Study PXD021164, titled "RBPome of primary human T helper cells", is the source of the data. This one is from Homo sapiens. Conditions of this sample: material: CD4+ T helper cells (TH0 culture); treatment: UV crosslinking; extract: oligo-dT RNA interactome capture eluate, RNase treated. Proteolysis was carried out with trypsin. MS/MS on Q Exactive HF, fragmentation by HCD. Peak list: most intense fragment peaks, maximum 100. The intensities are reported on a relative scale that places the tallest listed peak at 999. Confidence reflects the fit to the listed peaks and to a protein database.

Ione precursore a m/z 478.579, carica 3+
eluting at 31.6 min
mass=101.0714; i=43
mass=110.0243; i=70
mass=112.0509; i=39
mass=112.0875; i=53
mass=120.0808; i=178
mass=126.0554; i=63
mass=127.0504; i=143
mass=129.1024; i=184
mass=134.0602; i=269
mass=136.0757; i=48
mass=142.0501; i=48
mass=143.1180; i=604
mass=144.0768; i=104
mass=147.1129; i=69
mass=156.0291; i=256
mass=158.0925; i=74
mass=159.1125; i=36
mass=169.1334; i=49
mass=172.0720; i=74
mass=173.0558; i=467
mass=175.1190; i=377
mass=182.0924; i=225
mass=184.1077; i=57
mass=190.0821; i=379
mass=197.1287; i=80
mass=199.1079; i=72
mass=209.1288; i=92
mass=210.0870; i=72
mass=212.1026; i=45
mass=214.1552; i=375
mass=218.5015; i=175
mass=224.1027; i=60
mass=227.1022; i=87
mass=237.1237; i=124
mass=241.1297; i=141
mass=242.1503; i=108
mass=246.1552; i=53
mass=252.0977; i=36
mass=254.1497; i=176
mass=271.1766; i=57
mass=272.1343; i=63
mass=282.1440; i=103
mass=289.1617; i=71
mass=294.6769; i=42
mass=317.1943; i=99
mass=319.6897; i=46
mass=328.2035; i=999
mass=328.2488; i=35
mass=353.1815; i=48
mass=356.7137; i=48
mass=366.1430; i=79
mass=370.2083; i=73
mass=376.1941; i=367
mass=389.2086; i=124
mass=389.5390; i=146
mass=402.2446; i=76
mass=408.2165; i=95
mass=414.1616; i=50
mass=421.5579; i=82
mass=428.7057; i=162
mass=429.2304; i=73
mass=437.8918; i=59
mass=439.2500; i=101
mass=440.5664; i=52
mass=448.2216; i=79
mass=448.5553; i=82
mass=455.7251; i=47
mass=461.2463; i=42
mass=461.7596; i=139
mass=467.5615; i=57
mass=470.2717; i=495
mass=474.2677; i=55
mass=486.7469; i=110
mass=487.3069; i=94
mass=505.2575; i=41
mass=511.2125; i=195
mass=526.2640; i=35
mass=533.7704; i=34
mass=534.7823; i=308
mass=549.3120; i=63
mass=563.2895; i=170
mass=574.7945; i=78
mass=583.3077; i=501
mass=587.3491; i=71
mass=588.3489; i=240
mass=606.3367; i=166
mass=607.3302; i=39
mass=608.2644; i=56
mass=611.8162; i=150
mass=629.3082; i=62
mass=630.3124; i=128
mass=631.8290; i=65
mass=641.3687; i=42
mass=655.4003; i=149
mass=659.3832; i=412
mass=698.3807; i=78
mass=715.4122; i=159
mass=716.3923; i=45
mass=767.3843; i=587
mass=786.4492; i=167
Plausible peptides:
1. [Carbamidomethyl]-NPPPNSDPNLRR [moderate, 80%]
Fragment ions:
ion	m/z
y1	175.1190
y5	655.4003
y5++	328.2035
y7++	429.2304
y9++	534.7823
y10++	583.3077
y10+++	389.2086
y11++	631.8290
y11+++	421.5579
b1	172.0720
b11++	630.3124
y1-NH3	158.0925
y5-NH3++	319.6897
y9-NH3++	526.2640
y10-NH3++	574.7945
b2-NH3	252.0977
a1	144.0768
a2	241.1297
int. PNSD	414.1616
int. PPNSD	511.2125
int. PPPNSD	608.2644
imm(R-NH3)	112.0875